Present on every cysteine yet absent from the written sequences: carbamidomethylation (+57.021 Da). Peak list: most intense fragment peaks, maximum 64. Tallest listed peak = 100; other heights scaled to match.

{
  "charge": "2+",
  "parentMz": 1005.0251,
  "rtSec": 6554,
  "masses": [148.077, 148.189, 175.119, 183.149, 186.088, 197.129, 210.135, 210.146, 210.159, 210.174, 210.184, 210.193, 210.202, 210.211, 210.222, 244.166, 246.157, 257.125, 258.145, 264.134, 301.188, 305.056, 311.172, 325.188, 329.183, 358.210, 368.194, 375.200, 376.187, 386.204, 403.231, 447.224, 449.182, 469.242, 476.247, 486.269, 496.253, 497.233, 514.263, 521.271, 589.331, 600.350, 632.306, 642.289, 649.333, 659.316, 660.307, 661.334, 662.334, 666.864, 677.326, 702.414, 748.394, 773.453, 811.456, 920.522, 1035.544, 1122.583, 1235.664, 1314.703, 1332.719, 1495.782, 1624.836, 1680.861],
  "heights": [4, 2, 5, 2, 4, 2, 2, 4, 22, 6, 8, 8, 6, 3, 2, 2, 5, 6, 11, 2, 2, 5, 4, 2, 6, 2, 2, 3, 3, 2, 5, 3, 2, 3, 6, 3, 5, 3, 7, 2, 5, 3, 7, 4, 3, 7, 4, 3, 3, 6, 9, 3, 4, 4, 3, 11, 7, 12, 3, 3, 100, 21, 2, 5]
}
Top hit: SGLAGQYPLSDFALLTEAR
Assignment confidence: almost certain, 99%
Theoretical neutral mass: 2008.0266 Da; Intensity explained: 69%; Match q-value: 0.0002; Order not fixed by the main ion series: S1-L3
Identified fragments:
175.119 y1
246.157 y2
375.200 y3
476.247 y4
589.331 y5
702.414 y6
773.453 y7
920.522 y8
1035.544 y9
1122.583 y10
1235.664 y11
1332.719 y12
666.864 y12++
1495.782 y13
748.394 y13++
1680.861 y15
258.145 b3
329.183 b4
386.204 b5
514.263 b6
677.326 b7
1314.703 y12-H2O
311.172 b4-H2O
368.194 b5-H2O
496.253 b6-H2O
497.233 b6-NH3
659.316 b7-H2O
301.188 a4
358.210 a5
486.269 a6
649.333 a7
186.088 int. GQ
257.125 int. AGQ
447.224 int. DFAL

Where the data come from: Organism of origin: Mus musculus. Experimental condition: material: cerebrospinal fluid. Proteolysis was carried out with trypsin. The spectra come from Q Exactive HF, and fragmentation was by HCD.